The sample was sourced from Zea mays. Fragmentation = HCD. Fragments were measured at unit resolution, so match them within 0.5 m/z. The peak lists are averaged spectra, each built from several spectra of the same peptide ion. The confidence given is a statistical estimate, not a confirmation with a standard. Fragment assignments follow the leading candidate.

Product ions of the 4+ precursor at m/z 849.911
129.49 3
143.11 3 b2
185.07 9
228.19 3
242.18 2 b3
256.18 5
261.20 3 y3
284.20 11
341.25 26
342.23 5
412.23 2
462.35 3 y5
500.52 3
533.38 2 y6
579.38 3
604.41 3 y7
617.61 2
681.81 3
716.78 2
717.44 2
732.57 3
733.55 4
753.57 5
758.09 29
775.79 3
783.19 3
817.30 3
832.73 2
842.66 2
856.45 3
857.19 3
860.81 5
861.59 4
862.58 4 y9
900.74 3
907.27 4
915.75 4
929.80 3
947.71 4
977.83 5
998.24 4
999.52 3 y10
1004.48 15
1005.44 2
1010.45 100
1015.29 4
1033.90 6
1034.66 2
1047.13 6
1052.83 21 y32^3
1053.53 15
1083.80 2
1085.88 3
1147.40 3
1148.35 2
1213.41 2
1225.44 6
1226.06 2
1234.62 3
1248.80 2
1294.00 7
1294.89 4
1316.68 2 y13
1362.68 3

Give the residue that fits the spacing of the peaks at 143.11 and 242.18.
Gap: 99.07 | Match: valine (V) | Residue mass: 99.07

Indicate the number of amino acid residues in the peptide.
A total of 35 residues.

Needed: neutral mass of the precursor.
The calculation (m/z − 1.00728) × 4 returns 3395.615 Da.

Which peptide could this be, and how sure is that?
AAVGAPGSSLHGVTGREPAFAFSTEHEEAASNGGK
Assignment confidence: 99%

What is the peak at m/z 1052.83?
m/z 1052.83 corresponds to y32^3, i.e. the last 32 residues (GAPGSSLHGVTGREPAFAFSTEHEEAASNGGK), charge 3+.

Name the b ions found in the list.
b2 and b3.